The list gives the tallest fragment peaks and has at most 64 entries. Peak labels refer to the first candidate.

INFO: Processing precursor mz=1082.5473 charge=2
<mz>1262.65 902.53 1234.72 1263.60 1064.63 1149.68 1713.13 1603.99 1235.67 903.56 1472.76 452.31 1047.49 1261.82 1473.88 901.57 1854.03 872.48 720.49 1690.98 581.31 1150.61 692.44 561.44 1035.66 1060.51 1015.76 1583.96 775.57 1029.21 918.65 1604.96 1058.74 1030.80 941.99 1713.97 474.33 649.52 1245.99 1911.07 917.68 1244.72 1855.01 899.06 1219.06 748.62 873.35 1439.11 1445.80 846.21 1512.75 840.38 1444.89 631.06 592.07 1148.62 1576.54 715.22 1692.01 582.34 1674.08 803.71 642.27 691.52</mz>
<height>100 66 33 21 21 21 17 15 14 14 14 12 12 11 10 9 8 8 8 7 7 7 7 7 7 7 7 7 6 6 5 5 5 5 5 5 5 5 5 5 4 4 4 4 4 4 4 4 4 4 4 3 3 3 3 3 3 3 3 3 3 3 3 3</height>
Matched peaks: y4 = 474.33, y5 +S = 561.44, y8 +PIM = 902.53, y9 +I = 1015.76, y13 = 1512.75, y14 +A = 1583.96, y15 +E = 1713.13, b4 = 452.31, b5 +E = 581.31, b8 +AGY = 872.48, b9 +Y = 1035.66, b10 +N = 1149.68, b11 +I = 1262.65, b13 +PI = 1472.76, b14 +M = 1603.99, b15 +S = 1690.98, b16 +Y = 1854.03, b17 +G = 1911.07, b7-H2O = 691.52, b11-H2O = 1244.72, b15-NH3 = 1674.08, a11 = 1234.72, a13 = 1444.89, b5 isotope = 582.34, b8 isotope = 873.35, y8 isotope = 903.56, b10 isotope = 1150.61, b11 isotope = 1263.60, b13 isotope = 1473.88, b14 isotope = 1604.96, b15 isotope = 1692.01, y15 isotope = 1713.97, b16 isotope = 1855.01
Candidate peptides:
1. R(+10)GLDEAGYYNIPIMSYGVK(+8), 0.99
Intensity explained: 71%
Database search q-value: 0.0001
Neutral mass: 2163.080 Da

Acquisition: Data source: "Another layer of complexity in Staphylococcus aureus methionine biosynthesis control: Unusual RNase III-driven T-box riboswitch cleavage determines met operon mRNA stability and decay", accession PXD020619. This one is from Staphylococcus aureus subsp. aureus str. Newman. Sample details: strain: Newman; material: cells; medium: chemically defined medium without methionine; treatment: methionine addition after methionine deprivation; dose: 10 mM methionine. The sample was digested using trypsin. Fragments were measured at unit resolution, so match them within 0.5 m/z.